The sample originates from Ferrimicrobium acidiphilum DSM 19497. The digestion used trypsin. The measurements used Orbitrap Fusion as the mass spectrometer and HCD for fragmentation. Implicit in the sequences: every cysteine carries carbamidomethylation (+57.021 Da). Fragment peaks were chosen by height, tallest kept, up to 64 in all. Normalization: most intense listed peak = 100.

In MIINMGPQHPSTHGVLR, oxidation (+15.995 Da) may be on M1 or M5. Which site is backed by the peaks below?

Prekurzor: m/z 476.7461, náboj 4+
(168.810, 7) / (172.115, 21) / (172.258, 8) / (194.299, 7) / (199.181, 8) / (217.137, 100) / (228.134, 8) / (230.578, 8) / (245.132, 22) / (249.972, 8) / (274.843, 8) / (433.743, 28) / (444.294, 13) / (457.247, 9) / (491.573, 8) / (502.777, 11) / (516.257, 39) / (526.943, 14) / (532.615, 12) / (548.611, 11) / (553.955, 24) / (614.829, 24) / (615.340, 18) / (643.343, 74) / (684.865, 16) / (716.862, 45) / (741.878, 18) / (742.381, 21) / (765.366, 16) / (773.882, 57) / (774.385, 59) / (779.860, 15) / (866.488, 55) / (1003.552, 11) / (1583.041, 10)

M5 accounts for y(14)^3 at 516.257, y(13)^2 at 716.862 and y(14)^2 at 773.882, which M1 cannot do. Assigned site M5: MIINM(+15.99)GPQHPSTHGVLR.

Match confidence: 0.99
Peak labels:
| m/z | ion |
|---|---|
| 217.14 | a(2) |
| 228.13 | y(6)^3 |
| 245.13 | b(2) |
| 433.74 | y(8)^2 |
| 444.29 | y(4) |
| 516.26 | y(14)^3 |
| 553.96 | y(15)^3 |
| 614.83 | y(11)^2 |
| 643.34 | y(12)^2 |
| 684.87 | y(13)-CH4SO^2 |
| 716.86 | y(13)^2 |
| 741.88 | y(14)-CH4SO^2 |
| 742.38 | y(14)-CH4SO^2+i |
| 765.37 | y(14)-NH3^2 |
| 773.88 | y(14)^2 |
| 774.39 | y(14)^2+i |
| 866.49 | y(8) |
| 1003.55 | y(9) |